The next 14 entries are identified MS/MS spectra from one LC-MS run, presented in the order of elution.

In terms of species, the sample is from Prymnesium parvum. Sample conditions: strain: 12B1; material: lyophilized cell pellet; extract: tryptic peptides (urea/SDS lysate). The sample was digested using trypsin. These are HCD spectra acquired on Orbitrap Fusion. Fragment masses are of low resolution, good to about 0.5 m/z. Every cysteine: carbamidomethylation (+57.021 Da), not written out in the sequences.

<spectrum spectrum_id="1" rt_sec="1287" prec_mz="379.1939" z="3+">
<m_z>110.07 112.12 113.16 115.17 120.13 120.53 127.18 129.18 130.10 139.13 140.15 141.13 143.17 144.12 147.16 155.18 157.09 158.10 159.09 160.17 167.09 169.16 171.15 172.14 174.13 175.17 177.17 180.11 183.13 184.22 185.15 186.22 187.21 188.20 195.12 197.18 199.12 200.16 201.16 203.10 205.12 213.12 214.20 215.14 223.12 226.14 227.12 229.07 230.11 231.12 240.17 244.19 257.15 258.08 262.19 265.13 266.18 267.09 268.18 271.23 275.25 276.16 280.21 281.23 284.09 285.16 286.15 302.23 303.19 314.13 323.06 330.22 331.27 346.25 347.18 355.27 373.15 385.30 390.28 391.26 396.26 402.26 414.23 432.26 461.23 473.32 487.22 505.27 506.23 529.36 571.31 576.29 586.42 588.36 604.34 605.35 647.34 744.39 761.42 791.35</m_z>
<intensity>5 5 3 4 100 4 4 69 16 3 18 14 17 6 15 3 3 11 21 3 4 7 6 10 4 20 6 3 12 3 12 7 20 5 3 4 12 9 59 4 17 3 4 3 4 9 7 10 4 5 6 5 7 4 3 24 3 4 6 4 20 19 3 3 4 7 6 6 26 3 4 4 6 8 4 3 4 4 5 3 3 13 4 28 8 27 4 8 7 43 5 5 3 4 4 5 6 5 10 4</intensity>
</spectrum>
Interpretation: FGAVNADDAKK
Certainty: high, 99%
Alternative assignments: nothing close
Ion assignments: 120.13 (Imm-F); 129.18 (y1-H2O); 147.16 (y1); 205.12 (b2); 275.25 (y2); 346.25 (y3); 576.29 (y5); 647.34 (y6); 761.42 (y7)

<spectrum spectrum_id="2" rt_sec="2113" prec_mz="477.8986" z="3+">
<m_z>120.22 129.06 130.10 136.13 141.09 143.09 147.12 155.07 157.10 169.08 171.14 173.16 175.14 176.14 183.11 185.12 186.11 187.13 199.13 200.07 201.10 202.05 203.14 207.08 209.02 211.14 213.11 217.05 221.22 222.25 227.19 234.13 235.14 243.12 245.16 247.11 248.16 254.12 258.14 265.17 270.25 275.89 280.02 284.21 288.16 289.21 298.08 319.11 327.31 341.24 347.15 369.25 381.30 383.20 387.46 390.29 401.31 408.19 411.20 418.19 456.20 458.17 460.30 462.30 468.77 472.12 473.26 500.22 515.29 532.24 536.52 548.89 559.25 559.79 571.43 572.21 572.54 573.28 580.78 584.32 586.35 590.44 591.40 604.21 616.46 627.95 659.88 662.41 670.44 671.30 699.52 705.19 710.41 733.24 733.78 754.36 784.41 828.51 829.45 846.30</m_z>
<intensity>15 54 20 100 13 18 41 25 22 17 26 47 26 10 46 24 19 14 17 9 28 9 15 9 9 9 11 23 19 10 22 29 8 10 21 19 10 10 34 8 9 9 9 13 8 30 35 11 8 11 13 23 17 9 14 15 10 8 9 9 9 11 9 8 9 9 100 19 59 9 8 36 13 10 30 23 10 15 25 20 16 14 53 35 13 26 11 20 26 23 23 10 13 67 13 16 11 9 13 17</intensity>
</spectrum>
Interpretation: RSNDMELAPEAAK
Certainty: high, 99%
Alternative assignments: nothing close
Ion assignments: 129.06 (y1-H2O or a1); 147.12 (y1); 258.14 (y5++); 289.21 (y3); 418.19 (y4); 456.20 (b4-NH3); 473.26 (b4); 515.29 (y5); 586.35 (y6); 604.21 (b5); 733.24 (b6); 828.51 (y8); 846.30 (b7)

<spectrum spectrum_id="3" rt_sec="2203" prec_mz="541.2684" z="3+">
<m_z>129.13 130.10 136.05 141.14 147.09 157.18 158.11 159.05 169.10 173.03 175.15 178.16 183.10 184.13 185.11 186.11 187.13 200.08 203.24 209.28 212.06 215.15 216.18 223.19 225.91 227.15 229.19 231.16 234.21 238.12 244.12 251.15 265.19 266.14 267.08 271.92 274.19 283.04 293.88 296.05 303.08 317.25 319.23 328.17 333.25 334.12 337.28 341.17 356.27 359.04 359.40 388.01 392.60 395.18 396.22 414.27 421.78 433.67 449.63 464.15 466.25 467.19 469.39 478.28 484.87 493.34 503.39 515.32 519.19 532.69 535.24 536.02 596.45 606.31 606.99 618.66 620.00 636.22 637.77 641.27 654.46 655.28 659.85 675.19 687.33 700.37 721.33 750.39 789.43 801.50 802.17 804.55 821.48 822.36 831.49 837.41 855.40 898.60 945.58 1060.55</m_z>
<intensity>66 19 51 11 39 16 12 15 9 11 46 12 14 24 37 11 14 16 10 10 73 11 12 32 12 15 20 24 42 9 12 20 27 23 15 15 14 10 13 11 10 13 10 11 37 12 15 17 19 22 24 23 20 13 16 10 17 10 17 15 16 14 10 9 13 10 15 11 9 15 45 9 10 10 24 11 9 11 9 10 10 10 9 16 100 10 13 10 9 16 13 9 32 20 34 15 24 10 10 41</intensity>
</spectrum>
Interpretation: KHATDTFTNAAMVSK
Certainty: high, 99%
Alternative assignments: nothing close
Ion assignments: 129.13 (y1-H2O); 147.09 (y1); 169.10 (b3++); 216.18 (y2-H2O); 234.21 (y2); 319.23 (b3-H2O); 333.25 (y3); 337.28 (b3); 484.87 (y9++); 606.31 (y6); 821.48 (y8); 822.36 (y8 13C)

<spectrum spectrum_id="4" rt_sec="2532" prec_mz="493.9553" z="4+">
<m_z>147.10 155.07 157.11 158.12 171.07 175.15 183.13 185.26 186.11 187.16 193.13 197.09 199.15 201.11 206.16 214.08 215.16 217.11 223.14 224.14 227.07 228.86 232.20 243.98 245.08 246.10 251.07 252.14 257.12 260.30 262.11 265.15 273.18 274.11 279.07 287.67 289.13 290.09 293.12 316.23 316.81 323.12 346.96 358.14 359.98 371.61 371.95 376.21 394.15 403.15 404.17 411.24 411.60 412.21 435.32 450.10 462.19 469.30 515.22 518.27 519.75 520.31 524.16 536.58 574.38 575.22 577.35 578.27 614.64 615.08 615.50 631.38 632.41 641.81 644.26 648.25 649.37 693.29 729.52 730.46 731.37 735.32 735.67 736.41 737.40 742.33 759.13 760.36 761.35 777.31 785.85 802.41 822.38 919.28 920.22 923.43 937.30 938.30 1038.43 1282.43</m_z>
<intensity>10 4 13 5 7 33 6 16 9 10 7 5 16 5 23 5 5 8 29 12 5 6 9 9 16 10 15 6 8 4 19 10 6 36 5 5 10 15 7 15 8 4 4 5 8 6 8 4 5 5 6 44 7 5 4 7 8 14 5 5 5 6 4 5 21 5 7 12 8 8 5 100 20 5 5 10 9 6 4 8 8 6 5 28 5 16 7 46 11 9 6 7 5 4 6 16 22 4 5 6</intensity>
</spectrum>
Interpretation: LCECKDEDYEGYHVR
Certainty: high, 99%
Alternative assignments: nothing close
Ion assignments: 157.11 (y1-H2O); 175.15 (y1); 206.16 (y3++); 257.12 (y2-NH3 or b2-NH3); 274.11 (b2 or y2); 287.67 (y4++); 316.23 (y5++); 403.15 (b3); 411.24 (y3); 462.19 (y7++); 519.75 (y8++); 574.38 (y4); 631.38 (y5); 632.41 (y5 13C); 641.81 (y10++); 742.33 (y6-H2O); 760.36 (y6); 761.35 (y6 13C); 777.31 (y12-NH3++ or y12-H2O++); 785.85 (y12++); 923.43 (y7); 1038.43 (y8)

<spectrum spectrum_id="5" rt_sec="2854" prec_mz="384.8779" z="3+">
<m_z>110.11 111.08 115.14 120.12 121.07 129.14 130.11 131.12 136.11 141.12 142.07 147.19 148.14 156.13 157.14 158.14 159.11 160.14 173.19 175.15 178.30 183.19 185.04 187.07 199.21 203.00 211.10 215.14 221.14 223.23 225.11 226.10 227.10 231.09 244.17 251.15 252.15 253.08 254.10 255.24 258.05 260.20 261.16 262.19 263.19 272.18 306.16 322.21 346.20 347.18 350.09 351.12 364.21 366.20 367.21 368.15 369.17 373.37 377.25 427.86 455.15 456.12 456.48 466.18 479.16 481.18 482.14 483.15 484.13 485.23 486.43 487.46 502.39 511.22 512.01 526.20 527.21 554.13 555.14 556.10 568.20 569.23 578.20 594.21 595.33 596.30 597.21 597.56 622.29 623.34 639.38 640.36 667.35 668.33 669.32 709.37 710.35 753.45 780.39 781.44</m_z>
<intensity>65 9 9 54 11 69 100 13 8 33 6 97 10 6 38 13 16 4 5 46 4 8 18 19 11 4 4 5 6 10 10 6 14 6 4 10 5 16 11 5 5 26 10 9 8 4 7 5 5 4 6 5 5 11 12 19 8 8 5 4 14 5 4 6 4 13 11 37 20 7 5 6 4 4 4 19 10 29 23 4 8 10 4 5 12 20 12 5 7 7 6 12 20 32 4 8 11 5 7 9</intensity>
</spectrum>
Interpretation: LADDDHIIIK
Certainty: fairly high, 90%
Alternative assignments: nothing close
Ion assignments: 110.11 (Imm-H); 129.14 (y1-H2O); 147.19 (y1); 157.14 (a2); 185.04 (b2); 260.20 (y2); 272.18 (a3); 373.37 (y3); 667.35 (b6); 780.39 (b7)

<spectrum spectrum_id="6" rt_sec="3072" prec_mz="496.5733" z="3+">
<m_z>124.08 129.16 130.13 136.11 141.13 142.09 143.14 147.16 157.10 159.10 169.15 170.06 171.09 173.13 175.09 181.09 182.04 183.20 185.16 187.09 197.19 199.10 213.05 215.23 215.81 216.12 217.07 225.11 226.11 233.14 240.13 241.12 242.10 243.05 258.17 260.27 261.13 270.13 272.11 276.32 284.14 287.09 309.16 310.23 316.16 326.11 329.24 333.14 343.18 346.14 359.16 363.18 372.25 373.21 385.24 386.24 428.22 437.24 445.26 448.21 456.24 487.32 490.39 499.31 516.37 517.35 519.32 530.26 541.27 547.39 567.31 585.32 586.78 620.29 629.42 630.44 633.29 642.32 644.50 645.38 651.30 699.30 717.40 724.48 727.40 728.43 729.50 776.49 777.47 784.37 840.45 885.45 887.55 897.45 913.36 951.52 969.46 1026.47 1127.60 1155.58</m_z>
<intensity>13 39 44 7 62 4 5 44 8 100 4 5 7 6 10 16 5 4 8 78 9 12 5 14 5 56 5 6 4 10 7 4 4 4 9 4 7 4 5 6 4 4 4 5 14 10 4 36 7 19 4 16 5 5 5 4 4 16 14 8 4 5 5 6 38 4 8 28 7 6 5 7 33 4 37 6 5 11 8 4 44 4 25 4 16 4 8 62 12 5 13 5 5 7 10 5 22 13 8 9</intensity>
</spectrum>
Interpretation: GEELWRPTADGEK
Certainty: high, 99%
Alternative assignments: nothing close
Ion assignments: 129.16 (y1-H2O); 130.13 (y1-NH3); 147.16 (y1); 159.10 (Imm-W); 187.09 (b2); 215.23 (b4++); 258.17 (y2-H2O); 276.32 (y2); 316.16 (b3); 333.14 (y3); 359.16 (y7++); 437.24 (y8++); 448.21 (y4); 519.32 (y5); 530.26 (y9++); 586.78 (y10++); 620.29 (y6); 642.32 (y11-H2O++); 651.30 (y11++); 717.40 (y7); 951.52 (b8-H2O); 969.46 (b8); 1155.58 (b10)

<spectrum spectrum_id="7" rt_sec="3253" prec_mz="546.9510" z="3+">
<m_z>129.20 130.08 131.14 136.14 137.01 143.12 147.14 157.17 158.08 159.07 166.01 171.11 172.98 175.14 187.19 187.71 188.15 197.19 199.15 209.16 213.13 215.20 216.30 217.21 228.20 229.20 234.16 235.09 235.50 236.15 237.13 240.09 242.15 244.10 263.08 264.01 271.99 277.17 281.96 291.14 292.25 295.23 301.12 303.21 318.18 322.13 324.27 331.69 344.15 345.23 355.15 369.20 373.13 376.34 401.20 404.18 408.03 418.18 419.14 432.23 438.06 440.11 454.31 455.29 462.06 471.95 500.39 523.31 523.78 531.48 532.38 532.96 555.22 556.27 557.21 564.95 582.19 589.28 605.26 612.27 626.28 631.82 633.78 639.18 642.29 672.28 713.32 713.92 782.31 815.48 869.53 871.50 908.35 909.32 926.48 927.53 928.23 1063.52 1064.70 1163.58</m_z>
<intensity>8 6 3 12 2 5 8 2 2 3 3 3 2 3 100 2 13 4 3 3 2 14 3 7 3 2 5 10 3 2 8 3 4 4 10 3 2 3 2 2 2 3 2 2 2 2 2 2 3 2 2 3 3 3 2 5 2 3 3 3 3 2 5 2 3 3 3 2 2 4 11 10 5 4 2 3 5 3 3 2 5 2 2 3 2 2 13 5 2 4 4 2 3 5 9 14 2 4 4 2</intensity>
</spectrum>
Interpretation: TLYVVHGSGVATYGSK
Certainty: high, 99%
Alternative assignments: nothing close
Ion assignments: 136.14 (Imm-Y); 147.14 (y1); 187.19 (a2); 197.19 (b2-H2O); 215.20 (b2); 234.16 (y2); 291.14 (y3); 454.31 (y4); 532.38 (y11++); 555.22 (y5); 626.28 (y6); 713.32 (b6 or y14++); 869.53 (y9); 926.48 (y10); 1063.52 (y11)

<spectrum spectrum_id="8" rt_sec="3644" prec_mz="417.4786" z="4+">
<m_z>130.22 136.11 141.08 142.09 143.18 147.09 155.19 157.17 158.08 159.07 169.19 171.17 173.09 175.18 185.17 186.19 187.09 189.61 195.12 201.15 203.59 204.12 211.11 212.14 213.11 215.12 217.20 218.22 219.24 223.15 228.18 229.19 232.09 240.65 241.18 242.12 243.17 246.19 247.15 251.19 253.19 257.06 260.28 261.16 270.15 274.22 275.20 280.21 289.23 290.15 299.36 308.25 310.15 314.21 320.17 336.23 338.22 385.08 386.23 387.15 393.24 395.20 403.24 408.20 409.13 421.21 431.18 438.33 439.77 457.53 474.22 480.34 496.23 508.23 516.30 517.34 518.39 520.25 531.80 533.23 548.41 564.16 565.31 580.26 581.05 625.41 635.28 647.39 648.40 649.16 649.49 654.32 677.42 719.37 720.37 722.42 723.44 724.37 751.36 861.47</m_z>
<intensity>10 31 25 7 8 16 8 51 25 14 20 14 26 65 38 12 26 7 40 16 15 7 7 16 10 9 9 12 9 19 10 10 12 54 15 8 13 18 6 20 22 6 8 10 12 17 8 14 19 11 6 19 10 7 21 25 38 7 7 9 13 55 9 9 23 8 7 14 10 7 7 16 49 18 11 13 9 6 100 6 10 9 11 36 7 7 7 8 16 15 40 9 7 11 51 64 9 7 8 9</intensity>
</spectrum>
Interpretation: SLHGIPALRPSEYAR
Certainty: high, 99%
Alternative assignments: nothing close
Ion assignments: 136.11 (Imm-Y); 157.17 (y1-H2O); 175.18 (y1); 201.15 (b2); 228.18 (y2-H2O); 229.19 (y2-NH3); 246.19 (y2); 320.17 (b3-H2O); 338.22 (b3); 395.20 (b4); 439.77 (y7++); 480.34 (a5); 496.23 (y8++); 508.23 (b5); 520.25 (y4-H2O); 531.80 (y9++); 565.31 (b11++); 580.26 (y10++); 625.41 (y5); 722.42 (y6); 723.44 (y6 13C)

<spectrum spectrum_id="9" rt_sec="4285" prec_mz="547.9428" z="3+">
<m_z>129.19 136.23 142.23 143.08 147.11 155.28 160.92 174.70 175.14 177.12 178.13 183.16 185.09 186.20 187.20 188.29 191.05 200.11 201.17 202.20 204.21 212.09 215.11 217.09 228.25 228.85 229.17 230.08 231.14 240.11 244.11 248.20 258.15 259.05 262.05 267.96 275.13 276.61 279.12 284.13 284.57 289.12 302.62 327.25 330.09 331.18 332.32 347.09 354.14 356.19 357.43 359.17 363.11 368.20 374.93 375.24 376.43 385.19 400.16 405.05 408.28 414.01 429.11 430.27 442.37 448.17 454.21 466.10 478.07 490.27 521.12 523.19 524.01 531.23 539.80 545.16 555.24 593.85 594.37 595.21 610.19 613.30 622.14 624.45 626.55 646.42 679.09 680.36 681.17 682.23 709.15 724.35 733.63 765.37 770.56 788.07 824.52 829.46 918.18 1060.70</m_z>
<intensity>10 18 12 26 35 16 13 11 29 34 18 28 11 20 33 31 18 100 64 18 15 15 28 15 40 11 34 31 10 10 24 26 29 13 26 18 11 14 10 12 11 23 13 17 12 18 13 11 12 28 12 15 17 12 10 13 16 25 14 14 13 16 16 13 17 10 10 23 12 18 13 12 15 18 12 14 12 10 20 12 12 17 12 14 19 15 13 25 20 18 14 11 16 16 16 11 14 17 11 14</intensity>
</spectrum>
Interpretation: NIQTQSSGFGTFVQK
Certainty: high, 99%
Alternative assignments: nothing close
Ion assignments: 147.11 (y1); 200.11 (a2); 228.25 (b2); 275.13 (y2); 356.19 (b3 or y3-H2O); 414.01 (y7++); 442.37 (y8++)

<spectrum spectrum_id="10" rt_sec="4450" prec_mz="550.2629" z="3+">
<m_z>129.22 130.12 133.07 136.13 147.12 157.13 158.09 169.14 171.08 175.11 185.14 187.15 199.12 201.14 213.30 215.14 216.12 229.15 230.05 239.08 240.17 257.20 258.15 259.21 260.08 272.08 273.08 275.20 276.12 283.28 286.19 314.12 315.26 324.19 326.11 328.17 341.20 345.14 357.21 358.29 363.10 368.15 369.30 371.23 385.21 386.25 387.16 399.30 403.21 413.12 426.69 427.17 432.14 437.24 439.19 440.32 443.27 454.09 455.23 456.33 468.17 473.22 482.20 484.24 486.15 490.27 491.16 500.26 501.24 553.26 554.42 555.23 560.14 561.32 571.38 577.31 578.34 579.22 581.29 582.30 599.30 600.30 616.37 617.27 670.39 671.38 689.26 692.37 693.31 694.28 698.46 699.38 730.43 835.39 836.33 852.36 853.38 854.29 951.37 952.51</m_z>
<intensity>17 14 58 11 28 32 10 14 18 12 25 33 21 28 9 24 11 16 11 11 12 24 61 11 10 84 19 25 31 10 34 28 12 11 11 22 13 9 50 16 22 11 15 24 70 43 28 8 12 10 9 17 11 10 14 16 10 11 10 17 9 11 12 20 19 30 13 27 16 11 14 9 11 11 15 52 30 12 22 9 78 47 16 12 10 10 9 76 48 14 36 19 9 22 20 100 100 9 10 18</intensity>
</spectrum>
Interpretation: VGDIVDVVCDSSQQK
Certainty: high, 99%
Alternative assignments: nothing close
Ion assignments: 147.12 (y1); 157.13 (b2); 257.20 (y2-H2O); 272.08 (b3); 275.20 (y2); 385.21 (b4); 399.30 (b8++); 403.21 (y3); 426.69 (y7++); 473.22 (y4-NH3); 484.24 (b5); 490.27 (y4); 491.16 (y4 13C); 577.31 (y5); 581.29 (b6-H2O); 582.30 (b6-H2O 13C); 599.30 (b6); 689.26 (y12++); 692.37 (y6); 698.46 (b7); 699.38 (b7 13C); 852.36 (y7); 951.37 (y8)

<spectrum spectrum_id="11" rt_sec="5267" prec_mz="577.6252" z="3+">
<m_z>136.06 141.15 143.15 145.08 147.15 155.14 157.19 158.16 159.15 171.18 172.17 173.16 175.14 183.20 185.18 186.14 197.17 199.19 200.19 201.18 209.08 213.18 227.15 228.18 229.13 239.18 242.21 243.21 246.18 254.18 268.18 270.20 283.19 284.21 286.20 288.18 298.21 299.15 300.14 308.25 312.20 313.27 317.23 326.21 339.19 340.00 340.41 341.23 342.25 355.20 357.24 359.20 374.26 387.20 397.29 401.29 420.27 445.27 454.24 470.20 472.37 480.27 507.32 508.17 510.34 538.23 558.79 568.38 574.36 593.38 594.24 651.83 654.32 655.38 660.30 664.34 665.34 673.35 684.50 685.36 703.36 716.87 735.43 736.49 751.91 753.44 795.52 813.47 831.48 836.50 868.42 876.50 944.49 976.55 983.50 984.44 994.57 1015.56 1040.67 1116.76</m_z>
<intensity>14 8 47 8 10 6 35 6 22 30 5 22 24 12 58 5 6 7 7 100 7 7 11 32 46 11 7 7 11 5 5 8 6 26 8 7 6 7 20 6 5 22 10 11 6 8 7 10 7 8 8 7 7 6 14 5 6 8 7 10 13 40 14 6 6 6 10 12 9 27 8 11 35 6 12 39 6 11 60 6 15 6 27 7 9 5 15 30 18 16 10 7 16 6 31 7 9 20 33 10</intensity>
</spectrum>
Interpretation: DLAEWTALQEEAAKR
Certainty: high, 99%
Alternative assignments: nothing close
Ion assignments: 157.19 (y1-H2O); 159.15 (Imm-W); 175.14 (y1); 201.18 (a2); 229.13 (b2); 286.20 (y2-NH3); 300.14 (b3); 357.24 (y3-NH3); 374.26 (y3); 445.27 (y4); 558.79 (y10++); 574.36 (y5); 651.83 (y11++); 703.36 (y6); 751.91 (y13++); 813.47 (y7-H2O); 831.48 (y7); 944.49 (y8); 1015.56 (y9)

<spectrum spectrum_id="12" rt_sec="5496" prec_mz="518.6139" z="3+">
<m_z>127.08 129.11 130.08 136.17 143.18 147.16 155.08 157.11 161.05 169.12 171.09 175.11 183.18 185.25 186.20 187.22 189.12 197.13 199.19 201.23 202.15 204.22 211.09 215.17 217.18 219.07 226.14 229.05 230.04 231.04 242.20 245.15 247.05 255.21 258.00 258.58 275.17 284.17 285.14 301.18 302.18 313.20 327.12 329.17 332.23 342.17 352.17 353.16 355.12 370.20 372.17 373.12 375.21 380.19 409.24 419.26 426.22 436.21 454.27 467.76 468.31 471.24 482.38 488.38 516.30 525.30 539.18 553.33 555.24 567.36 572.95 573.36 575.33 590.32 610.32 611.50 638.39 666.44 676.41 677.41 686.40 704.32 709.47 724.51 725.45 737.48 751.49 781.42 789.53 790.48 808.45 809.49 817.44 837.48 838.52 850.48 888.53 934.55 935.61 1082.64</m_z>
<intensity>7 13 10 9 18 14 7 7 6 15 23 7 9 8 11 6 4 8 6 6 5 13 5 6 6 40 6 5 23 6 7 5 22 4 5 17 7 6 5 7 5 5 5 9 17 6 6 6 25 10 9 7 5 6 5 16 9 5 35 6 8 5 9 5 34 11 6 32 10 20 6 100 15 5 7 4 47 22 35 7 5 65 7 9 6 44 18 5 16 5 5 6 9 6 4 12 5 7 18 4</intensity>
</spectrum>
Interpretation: VPAGEVLALMGPSGAGK
Certainty: high, 99%
Alternative assignments: nothing close
Ion assignments: 129.11 (y1-H2O); 147.16 (y1); 169.12 (a2); 186.20 (y2-H2O); 197.13 (b2); 204.22 (y2); 258.58 (y6++); 275.17 (y3); 332.23 (y4); 409.24 (y9++); 419.26 (y5); 426.22 (a5 or b9++); 454.27 (b5); 482.38 (b10-H2O++); 516.30 (y6); 525.30 (a6); 553.33 (b6); 555.24 (y7-H2O); 573.36 (y7); 638.39 (a7); 666.44 (b7); 686.40 (y8-H2O); 704.32 (y8 or b16++); 737.48 (b8); 817.44 (y9); 850.48 (b9); 888.53 (y10); 1082.64 (y12-H2O)

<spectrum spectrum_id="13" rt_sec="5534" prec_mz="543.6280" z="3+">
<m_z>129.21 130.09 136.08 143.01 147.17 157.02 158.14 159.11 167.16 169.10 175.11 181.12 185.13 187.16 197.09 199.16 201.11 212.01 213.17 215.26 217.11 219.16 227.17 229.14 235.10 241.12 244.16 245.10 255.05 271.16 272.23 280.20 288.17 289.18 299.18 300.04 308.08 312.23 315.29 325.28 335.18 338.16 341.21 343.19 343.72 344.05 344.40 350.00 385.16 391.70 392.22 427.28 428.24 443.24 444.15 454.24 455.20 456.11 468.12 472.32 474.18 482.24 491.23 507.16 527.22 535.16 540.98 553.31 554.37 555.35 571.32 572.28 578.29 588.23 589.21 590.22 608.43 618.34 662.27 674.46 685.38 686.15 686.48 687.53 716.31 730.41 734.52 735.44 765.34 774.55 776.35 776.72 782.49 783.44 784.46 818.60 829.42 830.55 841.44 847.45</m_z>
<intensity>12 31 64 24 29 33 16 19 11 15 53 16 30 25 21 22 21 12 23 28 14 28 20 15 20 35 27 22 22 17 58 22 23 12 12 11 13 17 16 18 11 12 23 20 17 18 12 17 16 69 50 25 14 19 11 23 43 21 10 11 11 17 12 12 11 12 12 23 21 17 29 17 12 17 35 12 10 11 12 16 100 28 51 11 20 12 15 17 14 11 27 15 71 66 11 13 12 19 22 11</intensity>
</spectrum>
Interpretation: QPVFVYIPPNGELR
Certainty: high, 99%
Alternative assignments: nothing close
Ion assignments: 136.08 (Imm-Y); 157.02 (y1-H2O); 175.11 (y1); 288.17 (y2); 325.28 (b3); 391.70 (y7++); 455.20 (b4-NH3); 472.32 (b4); 474.18 (y4); 571.32 (b5 or y5-NH3); 578.29 (b10++); 588.23 (y5); 685.38 (y6); 734.52 (b6); 782.49 (y7); 847.45 (b7)

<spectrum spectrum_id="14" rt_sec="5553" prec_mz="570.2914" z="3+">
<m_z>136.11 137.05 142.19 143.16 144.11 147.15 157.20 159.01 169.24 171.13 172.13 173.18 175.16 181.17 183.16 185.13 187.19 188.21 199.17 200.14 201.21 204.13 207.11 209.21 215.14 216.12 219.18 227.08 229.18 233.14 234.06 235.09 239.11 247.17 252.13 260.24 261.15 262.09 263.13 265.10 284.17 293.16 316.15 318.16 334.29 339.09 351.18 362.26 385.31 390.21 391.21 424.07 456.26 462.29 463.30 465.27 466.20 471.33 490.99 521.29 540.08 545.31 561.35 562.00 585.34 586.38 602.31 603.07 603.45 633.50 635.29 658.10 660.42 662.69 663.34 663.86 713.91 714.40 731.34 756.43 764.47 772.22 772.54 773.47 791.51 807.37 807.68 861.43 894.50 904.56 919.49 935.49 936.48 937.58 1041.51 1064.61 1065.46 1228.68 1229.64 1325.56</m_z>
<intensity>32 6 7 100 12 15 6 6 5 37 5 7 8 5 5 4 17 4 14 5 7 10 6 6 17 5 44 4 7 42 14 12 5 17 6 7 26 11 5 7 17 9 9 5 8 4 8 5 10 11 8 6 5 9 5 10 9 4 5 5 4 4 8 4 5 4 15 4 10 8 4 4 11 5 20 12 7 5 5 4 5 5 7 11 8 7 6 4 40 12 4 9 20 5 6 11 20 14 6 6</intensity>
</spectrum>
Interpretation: GLLTPYEYGLHNFGK
Certainty: high, 99%
Alternative assignments: nothing close
Ion assignments: 136.11 (Imm-Y); 143.16 (a2); 147.15 (y1); 171.13 (b2); 187.19 (y2-NH3); 204.13 (y2); 233.14 (y4++); 284.17 (b3); 351.18 (y3); 385.31 (b4); 465.27 (y4); 585.34 (y5-NH3); 602.31 (y5); 756.43 (b7-H2O); 772.54 (y7); 919.49 (b8-H2O); 935.49 (y8); 1064.61 (y9)